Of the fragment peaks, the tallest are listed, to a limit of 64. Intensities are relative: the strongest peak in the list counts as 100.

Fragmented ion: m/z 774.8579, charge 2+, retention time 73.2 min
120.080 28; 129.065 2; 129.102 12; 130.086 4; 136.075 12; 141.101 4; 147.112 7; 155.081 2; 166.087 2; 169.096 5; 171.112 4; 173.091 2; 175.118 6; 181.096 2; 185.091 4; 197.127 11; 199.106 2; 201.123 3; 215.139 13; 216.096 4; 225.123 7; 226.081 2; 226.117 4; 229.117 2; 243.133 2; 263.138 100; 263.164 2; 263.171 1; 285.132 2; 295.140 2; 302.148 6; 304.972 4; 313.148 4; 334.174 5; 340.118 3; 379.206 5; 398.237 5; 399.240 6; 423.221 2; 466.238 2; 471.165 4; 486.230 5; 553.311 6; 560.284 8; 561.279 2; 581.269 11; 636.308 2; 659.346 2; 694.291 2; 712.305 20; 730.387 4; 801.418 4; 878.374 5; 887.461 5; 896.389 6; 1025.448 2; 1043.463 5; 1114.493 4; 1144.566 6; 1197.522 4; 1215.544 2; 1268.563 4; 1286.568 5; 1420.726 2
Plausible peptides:
#1 IQHSDMPSFATAPF (0.99)
Mods: none | Formula: C70H101N17O21S | Backbone bonds with an ion: 10 of 13 | From protein: Tubulin--tyrosine ligase-like protein 12 (Ttll12, Q3UDE2) | Taxon: Mus musculus | Observed mass: 1547.701 Da | Residues whose order the peaks leave open: I1-H3, P7-S8
Fragment assignments:
mz,ion
120.080,immonium F
141.101,int AP-CO
155.081,int AT-H2O
166.087,y1+
169.096,int AP
173.091,int AT
185.091,int PS
225.123,b2-NH3+
263.138,y2+
334.174,y3+
379.206,b3+
466.238,b4+
471.165,int HSDM
581.269,b5+
694.291,b6-H2O+
712.305,b6+
878.374,b8-H2O+
896.389,b8+
1025.448,b9-H2O+
1043.463,b9+
1114.493,b10+
1197.522,b11-H2O+
1215.544,b11+
1268.563,b12-H2O+
1286.568,b12+

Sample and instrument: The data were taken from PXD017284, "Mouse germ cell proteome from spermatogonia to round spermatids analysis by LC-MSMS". Species: Mus musculus. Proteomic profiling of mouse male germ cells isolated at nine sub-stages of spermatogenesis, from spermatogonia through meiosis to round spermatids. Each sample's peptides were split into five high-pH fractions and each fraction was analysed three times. The sample: material: male germ cells; fraction: fraction 3. The digestion used trypsin. Fragmentation was carried out by HCD, with Q Exactive HF as the instrument.